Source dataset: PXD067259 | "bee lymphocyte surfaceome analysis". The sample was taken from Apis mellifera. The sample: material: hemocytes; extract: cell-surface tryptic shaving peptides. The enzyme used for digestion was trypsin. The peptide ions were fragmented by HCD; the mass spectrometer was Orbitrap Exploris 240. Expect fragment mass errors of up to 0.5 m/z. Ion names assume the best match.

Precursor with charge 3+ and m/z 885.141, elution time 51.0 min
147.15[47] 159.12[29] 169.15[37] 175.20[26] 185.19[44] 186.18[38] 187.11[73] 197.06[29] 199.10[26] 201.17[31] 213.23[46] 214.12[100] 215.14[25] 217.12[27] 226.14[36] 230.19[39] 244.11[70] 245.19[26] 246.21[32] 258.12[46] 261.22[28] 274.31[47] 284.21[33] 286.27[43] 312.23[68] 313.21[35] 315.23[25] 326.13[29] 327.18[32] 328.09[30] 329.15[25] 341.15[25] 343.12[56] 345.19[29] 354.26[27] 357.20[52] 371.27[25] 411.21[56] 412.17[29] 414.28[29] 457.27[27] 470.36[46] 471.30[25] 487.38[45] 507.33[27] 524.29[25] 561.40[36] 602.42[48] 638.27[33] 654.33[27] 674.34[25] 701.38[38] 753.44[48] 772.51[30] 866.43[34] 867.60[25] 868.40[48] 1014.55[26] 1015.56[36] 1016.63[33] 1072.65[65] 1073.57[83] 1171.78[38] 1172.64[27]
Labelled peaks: 147.15 (y1 +K), 246.21 (y2 +V), 487.38 (y4 +QL), 602.42 (y5 +D), 701.38 (y6 +V), 772.51 (y7 +A), 1015.56 (y9 +NE), 1072.65 (y10 +G), 1171.78 (y11 +V), 214.12 (b2 +VN), 343.12 (b3 +E), 654.33 (b6 +PDV), 753.44 (b7 +V), 866.43 (b8 +L), 507.33 (b9 2+ +F), 197.06 (b2-NH3), 326.13 (b3-NH3), 315.23 (a3), 1172.64 (y11 13C)
Peptide: VNEPDVVLFVGEALVGNEAVDQLVK (confident, 99%)
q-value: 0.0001
Source protein: Signal recognition particle receptor subunit alpha homolog (411542, A0A7M7R8D5)
Protein positions: 518-542
Organism: Apis mellifera